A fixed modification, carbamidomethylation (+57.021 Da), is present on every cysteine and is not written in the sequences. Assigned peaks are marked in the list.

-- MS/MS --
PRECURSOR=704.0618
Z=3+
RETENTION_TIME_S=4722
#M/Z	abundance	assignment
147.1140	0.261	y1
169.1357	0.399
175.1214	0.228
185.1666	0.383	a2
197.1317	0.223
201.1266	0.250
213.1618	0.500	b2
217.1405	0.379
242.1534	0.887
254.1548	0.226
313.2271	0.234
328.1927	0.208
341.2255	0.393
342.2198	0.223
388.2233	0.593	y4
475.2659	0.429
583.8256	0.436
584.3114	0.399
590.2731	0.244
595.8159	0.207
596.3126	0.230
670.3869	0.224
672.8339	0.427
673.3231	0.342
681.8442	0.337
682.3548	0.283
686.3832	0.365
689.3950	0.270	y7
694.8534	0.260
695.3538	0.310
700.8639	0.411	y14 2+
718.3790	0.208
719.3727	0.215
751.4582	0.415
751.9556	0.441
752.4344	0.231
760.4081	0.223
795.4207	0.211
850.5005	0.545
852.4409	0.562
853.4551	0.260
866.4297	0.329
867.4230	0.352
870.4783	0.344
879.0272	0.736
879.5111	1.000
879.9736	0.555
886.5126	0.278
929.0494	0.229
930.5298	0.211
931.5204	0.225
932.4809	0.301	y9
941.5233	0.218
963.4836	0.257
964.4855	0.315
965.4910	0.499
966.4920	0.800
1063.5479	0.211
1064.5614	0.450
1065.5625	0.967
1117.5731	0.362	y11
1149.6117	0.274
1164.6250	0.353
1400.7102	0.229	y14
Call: VLLSPSIPSVGQDQTLSPGSK
Probability correct: 90%
PTMs: none; Chemical formula: C92H156N24O32; Calculated monoisotopic mass: 2109.1317 Da; Error: +15.1 ppm; Cleavages seen: 7 of 20; Residues the ladder does not order: V1-L2, L3-I7, P8-V10, G11-Q12, D13-Q14, T15-S17, P18-S20

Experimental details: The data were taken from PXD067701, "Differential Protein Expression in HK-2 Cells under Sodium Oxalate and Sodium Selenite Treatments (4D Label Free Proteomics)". The sample was prepared from Homo sapiens. Experimental condition: strain: HK-2; material: cells. Digestion was done with trypsin. The measurements used Q Exactive as the mass spectrometer and HCD for fragmentation.